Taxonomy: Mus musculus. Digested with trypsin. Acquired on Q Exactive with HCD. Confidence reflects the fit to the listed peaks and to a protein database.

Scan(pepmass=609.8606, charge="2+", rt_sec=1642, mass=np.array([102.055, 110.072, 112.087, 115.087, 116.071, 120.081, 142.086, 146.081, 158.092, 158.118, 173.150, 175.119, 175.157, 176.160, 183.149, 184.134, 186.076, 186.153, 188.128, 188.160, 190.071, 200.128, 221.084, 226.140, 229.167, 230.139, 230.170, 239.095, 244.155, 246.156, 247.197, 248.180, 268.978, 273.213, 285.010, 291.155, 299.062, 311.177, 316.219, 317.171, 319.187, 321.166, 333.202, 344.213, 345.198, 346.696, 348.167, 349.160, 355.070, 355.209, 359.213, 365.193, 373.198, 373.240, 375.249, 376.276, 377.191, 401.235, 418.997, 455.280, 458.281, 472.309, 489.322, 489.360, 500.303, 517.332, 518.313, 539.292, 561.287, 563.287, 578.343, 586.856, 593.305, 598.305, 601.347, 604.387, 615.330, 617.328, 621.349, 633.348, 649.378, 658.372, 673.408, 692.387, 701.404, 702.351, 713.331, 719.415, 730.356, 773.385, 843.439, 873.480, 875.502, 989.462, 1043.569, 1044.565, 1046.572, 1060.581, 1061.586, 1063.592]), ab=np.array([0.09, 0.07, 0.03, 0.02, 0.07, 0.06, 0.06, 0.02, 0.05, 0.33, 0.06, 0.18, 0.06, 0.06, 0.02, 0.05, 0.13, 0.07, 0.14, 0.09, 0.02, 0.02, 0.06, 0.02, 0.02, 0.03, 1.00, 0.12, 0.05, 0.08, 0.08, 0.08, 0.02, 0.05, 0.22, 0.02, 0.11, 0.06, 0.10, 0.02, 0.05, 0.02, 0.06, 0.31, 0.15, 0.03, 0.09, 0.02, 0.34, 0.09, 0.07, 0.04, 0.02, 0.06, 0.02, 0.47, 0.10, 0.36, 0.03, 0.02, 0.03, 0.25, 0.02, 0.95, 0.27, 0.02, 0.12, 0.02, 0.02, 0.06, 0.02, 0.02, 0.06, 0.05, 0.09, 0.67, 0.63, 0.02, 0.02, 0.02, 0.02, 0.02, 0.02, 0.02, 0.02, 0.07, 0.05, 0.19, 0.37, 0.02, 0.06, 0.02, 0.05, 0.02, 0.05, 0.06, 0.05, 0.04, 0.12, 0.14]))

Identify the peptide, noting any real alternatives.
{"[TMT6plex]-NGVN[Deamidated]DIK[TMT6plex]": "almost certain, 99%"}

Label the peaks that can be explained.
376.276 = y1, 489.360 = y2, 604.387 = y3, 719.415 = y4, 875.502 = y6, 344.213 = b1, 401.235 = b2, 500.303 = b3, 615.330 = b4, 730.356 = b5, 843.439 = b6, 701.404 = y4-H2O, 598.305 = b4-NH3, 713.331 = b5-NH3, 316.219 = a1, 373.240 = a2, 472.309 = a3, 601.347 = p-NH3++, 230.170 = intact tag

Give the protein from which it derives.
cAMP-dependent protein kinase catalytic subunit alpha (Prkaca, P05132), residues 287 to 293.

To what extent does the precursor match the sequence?
Error +3.7 ppm vs. calculated m/z 609.8584.

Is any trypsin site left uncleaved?
No missed sites.